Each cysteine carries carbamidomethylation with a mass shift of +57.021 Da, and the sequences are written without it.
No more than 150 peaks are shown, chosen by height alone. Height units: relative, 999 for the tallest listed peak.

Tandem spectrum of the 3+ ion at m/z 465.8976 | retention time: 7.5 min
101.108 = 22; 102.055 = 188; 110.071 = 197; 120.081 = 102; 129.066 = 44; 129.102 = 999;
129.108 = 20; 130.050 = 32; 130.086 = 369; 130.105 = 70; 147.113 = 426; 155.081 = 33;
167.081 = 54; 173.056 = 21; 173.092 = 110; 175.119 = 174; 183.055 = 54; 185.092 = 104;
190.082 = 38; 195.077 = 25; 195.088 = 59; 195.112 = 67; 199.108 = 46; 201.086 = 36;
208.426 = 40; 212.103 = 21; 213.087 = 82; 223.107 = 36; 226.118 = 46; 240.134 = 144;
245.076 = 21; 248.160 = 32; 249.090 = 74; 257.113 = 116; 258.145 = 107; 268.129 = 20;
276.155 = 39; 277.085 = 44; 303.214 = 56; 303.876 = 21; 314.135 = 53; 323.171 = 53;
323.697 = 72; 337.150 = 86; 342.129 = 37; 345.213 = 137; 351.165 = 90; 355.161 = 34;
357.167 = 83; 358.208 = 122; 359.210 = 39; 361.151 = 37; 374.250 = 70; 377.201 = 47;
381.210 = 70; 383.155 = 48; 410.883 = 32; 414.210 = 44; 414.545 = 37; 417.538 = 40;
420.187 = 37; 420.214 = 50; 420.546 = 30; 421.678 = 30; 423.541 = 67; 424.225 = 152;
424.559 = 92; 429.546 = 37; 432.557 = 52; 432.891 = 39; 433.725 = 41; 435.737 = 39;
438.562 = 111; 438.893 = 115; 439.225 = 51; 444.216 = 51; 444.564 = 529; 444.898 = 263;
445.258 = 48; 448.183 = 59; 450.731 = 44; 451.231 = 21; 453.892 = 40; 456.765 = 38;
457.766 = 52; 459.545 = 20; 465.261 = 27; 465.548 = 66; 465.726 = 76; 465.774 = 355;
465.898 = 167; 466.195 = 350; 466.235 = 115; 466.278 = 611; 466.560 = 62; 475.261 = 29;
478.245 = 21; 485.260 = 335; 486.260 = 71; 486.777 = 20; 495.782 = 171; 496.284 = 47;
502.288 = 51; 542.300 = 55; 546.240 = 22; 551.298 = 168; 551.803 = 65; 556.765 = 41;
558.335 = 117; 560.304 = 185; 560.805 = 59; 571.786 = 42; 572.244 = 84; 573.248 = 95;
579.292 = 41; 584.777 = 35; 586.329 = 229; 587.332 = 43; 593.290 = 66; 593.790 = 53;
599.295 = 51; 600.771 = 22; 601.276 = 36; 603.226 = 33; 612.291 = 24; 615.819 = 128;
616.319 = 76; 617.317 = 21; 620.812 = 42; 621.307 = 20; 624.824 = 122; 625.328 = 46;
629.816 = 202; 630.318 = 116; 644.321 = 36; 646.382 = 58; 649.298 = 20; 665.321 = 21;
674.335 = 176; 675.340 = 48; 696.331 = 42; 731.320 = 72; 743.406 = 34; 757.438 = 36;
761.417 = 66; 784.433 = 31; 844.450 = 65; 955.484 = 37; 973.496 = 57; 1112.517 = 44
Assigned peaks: 147.113 y1 +K, 276.155 y2 +E, 377.201 y3 +T, 646.382 y5 +RL, 323.697 y5++, 761.417 y6 +D, 381.210 y6++, 445.258 y7++ +K, 495.782 y8++ +T, 560.304 y9++ +E, 624.824 y10++ +E, 277.085 b2 +M(ox)E, 129.102 y1-H2O, 130.086 y1-NH3, 258.145 y2-H2O, 743.406 y6-H2O, 486.777 y8-H2O++, 551.298 y9-H2O++, 615.819 y10-H2O++, 213.087 b2-CH4SO, 342.129 b3-CH4SO, 955.484 b8-CH4SO, 249.090 a2, 444.564 precursor-CH4SO+++, 465.898 precursor+++, 101.108 K immonium, 102.055 E immonium, 444.898 precursor-CH4SO+++ isotope, 466.235 precursor+++ isotope, 496.284 y8++ isotope, 551.803 y9-H2O++ isotope, 560.805 y9++ isotope, 616.319 y10-H2O++ isotope, 625.328 y10++ isotope
Peptide matches:
1. M(ox)EETKDRLTEK - 0.99
Mods: oxidation on M1
Elemental formula: C56H98N16O23S
Precursor mass error: -0.1 ppm
Intensity explained: 37%
Bond coverage: 9 of 10
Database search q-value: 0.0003
Protein match: Protein FAM210A (FAM210A, Q96ND0)
Measured neutral mass: 1394.671 Da
Order not fixed by the main ion series: R7-L8

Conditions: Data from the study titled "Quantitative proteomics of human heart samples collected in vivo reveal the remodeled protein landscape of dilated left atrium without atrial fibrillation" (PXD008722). Derived from Homo sapiens. Experimental condition: material: right atrium biopsy; clinical group: mitral valve regurgitation; fraction: 4. Proteins were subjected to digestion with trypsin. Instrument: Q Exactive (fragmentation by HCD).